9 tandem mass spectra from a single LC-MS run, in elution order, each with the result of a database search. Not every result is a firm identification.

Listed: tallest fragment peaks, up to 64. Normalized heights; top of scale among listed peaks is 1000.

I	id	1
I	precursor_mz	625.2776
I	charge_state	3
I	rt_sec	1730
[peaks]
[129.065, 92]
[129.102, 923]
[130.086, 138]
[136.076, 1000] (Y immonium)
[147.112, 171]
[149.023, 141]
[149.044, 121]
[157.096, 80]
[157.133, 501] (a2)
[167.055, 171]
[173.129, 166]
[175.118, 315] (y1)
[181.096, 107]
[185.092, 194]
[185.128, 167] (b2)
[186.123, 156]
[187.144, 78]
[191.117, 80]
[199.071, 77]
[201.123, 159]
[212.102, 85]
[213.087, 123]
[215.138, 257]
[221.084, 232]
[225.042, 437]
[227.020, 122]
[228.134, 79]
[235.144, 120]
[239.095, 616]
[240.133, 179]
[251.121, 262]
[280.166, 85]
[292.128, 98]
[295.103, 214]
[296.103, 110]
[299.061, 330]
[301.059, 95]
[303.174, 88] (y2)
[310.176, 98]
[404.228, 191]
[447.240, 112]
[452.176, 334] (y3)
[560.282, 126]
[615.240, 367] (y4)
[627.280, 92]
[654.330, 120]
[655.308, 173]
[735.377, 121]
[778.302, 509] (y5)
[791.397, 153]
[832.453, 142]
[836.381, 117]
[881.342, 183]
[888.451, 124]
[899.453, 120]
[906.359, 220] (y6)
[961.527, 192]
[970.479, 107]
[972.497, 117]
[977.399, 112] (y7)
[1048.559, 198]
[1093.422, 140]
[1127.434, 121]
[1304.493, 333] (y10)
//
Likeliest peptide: ALEQKPDDAQYYC[+45.9877]QR
Probability: 90%
Neutral mass: 1872.811 Da

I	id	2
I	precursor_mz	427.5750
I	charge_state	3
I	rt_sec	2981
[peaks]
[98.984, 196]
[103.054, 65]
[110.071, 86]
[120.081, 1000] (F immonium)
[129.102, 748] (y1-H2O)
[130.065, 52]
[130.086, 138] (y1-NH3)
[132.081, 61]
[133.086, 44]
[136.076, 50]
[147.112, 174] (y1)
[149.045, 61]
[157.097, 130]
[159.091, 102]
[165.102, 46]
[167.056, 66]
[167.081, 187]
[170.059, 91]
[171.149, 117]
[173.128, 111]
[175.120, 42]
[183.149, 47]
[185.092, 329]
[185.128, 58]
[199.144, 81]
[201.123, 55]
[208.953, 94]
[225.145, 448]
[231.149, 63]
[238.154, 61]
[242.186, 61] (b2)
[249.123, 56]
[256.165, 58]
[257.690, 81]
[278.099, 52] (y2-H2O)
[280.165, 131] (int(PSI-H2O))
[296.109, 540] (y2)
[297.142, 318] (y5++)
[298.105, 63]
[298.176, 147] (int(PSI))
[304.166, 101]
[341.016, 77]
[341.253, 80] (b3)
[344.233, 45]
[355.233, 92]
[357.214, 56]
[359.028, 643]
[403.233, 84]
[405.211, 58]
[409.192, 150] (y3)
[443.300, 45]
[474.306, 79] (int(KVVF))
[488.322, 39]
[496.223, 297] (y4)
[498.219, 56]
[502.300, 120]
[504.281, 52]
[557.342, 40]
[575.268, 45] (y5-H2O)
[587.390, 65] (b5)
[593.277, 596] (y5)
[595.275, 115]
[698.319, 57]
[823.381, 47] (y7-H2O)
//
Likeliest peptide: IKVVFTPSIC[+45.9877]K
Probability: 90%
Neutral mass: 1279.703 Da

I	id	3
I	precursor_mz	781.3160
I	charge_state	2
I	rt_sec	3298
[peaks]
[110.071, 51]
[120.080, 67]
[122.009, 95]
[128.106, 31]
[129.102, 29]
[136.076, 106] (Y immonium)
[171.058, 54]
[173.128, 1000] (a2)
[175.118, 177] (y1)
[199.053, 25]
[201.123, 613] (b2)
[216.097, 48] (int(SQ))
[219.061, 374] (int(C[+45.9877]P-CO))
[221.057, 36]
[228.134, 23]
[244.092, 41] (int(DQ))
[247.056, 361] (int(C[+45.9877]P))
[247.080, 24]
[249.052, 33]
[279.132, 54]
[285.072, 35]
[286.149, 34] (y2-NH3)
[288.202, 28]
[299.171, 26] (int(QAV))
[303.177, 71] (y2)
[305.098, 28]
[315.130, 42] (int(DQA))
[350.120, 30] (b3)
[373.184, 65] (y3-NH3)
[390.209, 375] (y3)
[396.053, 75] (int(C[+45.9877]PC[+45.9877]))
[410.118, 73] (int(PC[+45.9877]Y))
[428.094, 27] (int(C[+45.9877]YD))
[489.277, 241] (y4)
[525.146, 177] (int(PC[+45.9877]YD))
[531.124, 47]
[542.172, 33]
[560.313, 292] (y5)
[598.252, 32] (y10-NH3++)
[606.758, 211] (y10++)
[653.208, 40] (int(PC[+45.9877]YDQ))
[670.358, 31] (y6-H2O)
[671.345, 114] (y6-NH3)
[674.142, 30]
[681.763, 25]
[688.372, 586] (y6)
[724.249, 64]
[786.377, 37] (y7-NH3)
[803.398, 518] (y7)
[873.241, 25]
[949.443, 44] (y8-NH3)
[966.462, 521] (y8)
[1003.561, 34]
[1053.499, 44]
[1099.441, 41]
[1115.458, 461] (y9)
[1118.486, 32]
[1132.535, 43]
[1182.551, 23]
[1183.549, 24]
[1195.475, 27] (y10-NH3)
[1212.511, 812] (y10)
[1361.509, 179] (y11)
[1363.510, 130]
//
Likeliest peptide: SLC[+45.9877]PC[+45.9877]YDQAVSQR
Probability: 90%
Species: Canis lupus
Neutral mass: 1560.617 Da

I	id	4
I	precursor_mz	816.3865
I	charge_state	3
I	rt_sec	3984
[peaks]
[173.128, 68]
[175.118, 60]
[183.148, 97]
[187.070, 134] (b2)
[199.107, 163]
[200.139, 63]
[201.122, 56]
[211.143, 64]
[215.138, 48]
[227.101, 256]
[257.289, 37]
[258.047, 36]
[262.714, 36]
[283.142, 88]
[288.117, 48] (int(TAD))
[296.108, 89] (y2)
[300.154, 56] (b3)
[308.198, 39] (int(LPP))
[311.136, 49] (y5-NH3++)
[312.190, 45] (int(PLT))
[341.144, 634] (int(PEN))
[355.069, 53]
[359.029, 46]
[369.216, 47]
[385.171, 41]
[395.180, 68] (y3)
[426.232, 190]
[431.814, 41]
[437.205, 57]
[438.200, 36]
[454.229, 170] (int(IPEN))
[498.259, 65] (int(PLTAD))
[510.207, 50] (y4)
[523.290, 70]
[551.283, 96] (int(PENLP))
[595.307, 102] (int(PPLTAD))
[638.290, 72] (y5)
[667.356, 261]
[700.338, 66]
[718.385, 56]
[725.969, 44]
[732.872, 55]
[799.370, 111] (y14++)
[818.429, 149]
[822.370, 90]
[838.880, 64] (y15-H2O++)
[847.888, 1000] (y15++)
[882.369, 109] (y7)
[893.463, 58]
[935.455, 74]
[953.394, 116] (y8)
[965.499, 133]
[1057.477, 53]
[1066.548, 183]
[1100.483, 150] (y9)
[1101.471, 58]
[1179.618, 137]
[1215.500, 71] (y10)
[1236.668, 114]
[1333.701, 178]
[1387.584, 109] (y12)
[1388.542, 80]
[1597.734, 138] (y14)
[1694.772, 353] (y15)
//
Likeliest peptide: DAIPENLPPLTADFAEDKDVC[+45.9877]K
Probability: 90%
Species: Bos taurus
Neutral mass: 2446.138 Da

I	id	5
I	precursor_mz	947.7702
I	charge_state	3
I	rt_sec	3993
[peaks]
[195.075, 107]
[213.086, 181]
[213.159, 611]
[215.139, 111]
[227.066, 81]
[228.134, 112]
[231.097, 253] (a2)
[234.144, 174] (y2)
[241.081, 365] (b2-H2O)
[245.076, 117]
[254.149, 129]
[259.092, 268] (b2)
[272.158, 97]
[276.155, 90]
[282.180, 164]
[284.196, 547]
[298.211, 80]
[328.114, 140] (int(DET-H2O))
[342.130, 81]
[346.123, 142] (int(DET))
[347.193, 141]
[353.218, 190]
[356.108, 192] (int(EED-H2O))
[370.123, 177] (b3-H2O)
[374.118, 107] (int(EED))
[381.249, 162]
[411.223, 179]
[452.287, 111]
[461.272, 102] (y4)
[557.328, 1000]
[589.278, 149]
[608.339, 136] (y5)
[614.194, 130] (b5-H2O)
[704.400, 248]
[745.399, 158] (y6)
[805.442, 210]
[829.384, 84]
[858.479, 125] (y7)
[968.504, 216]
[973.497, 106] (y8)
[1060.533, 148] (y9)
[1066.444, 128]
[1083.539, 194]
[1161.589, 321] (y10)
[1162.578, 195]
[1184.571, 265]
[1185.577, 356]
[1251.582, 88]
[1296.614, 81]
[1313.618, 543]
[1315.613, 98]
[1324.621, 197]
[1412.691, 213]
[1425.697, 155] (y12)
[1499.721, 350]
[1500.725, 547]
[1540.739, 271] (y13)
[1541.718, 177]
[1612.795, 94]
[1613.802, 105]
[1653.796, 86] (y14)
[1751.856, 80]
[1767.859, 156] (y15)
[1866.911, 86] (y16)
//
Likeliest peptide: EEEEDETLVNLDTYTSDLHFQVSK
Probability: 99%
Species: Canis lupus
Neutral mass: 2840.289 Da

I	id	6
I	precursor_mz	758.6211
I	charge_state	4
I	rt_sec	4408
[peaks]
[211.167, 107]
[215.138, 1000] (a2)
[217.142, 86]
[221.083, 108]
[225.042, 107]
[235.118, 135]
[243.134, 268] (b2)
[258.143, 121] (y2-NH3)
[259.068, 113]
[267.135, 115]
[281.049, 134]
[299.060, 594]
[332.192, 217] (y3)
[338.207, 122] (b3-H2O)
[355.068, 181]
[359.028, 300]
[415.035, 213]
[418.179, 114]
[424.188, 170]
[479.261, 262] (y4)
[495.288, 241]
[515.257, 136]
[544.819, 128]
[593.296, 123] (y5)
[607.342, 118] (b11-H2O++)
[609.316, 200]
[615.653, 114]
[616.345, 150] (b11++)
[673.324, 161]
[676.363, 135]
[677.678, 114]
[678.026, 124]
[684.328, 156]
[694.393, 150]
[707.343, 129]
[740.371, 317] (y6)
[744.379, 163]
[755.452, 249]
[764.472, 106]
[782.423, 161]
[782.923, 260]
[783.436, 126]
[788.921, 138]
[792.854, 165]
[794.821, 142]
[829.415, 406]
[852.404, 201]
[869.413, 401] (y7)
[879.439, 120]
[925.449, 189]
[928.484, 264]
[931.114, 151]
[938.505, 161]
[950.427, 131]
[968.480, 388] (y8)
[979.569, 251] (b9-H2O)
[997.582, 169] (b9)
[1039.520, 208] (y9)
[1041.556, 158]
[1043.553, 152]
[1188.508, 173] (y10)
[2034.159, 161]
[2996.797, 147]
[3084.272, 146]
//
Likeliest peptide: EILAGRPLFPHVLC[+45.9877]HNC[+45.9877]AVEFNFGQK
Probability: 90%
Species: Canis lupus
Neutral mass: 3030.455 Da

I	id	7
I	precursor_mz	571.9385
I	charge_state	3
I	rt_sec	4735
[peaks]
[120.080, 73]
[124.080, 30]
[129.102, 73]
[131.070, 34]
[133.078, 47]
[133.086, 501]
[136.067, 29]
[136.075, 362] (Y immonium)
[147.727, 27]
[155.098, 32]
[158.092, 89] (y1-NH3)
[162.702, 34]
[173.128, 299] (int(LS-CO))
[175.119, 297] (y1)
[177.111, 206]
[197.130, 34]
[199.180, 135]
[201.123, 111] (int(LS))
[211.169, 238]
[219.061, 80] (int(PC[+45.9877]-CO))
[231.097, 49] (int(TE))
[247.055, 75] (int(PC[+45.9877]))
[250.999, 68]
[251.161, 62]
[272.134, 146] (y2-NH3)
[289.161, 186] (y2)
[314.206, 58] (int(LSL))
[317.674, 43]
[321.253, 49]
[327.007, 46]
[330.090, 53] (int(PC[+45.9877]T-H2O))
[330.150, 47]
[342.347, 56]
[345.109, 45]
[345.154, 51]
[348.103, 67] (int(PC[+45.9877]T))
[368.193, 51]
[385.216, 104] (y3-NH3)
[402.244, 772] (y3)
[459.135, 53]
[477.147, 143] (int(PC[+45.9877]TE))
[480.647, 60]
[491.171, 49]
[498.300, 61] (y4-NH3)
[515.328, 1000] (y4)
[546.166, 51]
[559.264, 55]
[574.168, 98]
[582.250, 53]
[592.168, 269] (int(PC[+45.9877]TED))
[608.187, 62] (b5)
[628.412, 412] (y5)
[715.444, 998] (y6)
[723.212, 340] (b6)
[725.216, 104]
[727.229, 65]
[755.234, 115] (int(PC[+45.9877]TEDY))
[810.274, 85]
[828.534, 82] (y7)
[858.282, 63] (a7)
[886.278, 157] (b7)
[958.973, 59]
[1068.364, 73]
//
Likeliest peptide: MPC[+45.9877]TEDYLSLILNR
Probability: 90%
Species: Bos taurus
Neutral mass: 1712.794 Da

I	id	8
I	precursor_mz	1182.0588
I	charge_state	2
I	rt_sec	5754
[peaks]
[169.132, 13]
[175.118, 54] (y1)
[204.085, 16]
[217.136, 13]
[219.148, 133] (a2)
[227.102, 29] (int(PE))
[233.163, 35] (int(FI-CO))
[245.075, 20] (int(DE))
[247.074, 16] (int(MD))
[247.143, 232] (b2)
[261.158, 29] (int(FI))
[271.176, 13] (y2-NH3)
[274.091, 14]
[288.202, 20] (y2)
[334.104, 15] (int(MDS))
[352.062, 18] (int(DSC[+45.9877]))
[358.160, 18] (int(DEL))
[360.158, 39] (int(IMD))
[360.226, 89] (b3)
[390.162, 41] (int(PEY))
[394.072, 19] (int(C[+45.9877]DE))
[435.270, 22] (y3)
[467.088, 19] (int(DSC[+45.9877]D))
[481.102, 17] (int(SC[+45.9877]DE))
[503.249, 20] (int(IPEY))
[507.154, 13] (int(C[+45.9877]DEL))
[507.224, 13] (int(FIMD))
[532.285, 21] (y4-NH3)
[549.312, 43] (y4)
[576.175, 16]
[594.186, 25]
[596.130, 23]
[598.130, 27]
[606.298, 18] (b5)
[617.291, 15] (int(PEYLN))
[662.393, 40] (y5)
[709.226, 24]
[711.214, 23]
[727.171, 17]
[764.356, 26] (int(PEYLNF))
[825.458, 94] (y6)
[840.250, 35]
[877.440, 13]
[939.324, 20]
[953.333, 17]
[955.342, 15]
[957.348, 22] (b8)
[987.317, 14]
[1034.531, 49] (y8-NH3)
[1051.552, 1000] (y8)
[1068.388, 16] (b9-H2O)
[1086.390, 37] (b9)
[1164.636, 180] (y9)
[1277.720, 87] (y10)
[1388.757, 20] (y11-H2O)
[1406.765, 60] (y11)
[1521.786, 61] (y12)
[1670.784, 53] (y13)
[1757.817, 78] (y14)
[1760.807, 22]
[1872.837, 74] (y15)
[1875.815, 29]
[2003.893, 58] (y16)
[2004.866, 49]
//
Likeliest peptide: VFIMDSC[+45.9877]DELIPEYLNFIR
Probability: 90%
Neutral mass: 2362.103 Da

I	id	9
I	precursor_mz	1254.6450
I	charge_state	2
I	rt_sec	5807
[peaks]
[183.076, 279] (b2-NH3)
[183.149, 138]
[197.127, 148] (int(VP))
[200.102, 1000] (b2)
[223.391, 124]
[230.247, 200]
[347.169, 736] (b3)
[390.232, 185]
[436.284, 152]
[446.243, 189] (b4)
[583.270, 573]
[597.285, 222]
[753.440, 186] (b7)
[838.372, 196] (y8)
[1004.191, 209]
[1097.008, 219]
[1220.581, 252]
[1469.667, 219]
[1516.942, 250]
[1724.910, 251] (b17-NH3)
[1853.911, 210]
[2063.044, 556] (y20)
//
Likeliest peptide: AQFVPLPVSVSVEFAVAATDC[+45.9877]IAK
Probability: 60%
Neutral mass: 2507.275 Da

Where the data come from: The sample is from Canis lupus familiaris. Sample conditions: strain: MDCK; material: cells; genotype: FLAG-tagged ASK1 stable expression with tetracycline-inducible Scrib shRNA; extract: biotin switch, anti-FLAG immunoprecipitation of ASK1, trypsin digest. Proteins were proteolysed with trypsin. Measurements were performed with Q Exactive as the instrument.